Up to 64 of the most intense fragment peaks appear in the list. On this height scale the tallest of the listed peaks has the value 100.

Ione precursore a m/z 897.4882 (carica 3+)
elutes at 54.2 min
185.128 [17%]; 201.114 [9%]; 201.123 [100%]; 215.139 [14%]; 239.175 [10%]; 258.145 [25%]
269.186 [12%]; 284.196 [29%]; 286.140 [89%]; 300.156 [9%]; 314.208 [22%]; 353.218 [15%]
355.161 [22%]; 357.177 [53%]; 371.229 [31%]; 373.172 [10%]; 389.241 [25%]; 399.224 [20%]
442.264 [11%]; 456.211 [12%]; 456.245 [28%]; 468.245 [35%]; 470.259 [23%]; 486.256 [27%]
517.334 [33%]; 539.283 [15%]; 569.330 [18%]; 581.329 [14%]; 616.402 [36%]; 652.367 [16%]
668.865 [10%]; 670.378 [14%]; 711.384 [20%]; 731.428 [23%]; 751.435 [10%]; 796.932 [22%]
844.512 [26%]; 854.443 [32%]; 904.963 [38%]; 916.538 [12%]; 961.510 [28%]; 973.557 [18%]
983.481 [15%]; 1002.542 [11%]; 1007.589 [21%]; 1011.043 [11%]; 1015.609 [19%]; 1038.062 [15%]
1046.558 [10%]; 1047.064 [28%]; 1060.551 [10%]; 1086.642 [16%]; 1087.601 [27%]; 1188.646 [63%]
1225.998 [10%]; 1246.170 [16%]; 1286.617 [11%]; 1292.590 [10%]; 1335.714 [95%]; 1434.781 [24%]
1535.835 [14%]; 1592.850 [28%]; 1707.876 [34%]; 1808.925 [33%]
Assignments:
* 389.241 = y3 +LEK
* 517.334 = y4 +K
* 616.402 = y5 +V
* 731.428 = y6 +D
* 844.512 = y7 +L
* 973.557 = y8 +E
* 1087.601 = y9 +N
* 1188.646 = y10 +T
* 1335.714 = y11 +F
* 1434.781 = y12 +V
* 1535.835 = y13 +T
* 1592.850 = y14 +G
* 796.932 = y14^2
* 1707.876 = y15 +N[+0.9840]
* 854.443 = y15^2
* 1808.925 = y16 +T
* 904.963 = y16^2
* 961.510 = y17^2 +L
* 1011.043 = y18^2 +V
* 1046.558 = y19^2 +A
* 201.123 = b2 +SI
* 314.208 = b3 +L
* 371.229 = b4 +G
* 486.256 = b5 +D
* 670.378 = b7 +IA
* 258.145 = y2-H2O
* 353.218 = b4-H2O
* 468.245 = b5-H2O
* 581.329 = b6-H2O
* 652.367 = b7-H2O
* 751.435 = b8-H2O
* 185.128 = internal IA
* 215.139 = internal LT
* 284.196 = internal ILG
* 286.140 = internal LGD
* 300.156 = internal DIA
* 357.177 = internal NEL
* 373.172 = internal N[+0.9840]GTV
* 399.224 = internal ILGD
Proposed peptide: SILGDIAVLTN[+0.9840]GTVFTNELDVKLEK
Confidence: confident, 99%
Theoretical neutral mass: 2689.4426 Da
Precursor error: +0.1 ppm
Explained intensity: 75%
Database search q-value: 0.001
Protein match: Mitochondrial heat shock protein 60-like protein (CTHT_0006080, G0RYB3)
Observed mass: 2689.443 Da
Order taken from the database: S1-I2, L23-K25

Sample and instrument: Sample: Thermochaetoides thermophila. Mitochondrial complex I was purified from the thermophilic fungus Chaetomium thermophilum for a cryo-EM structure study. A single proteomic run checks the protein composition of the purified complex. Experimental condition: material: purified mitochondrial complex I. The protease used was trypsin. Acquisition: HCD on Orbitrap Fusion Lumos.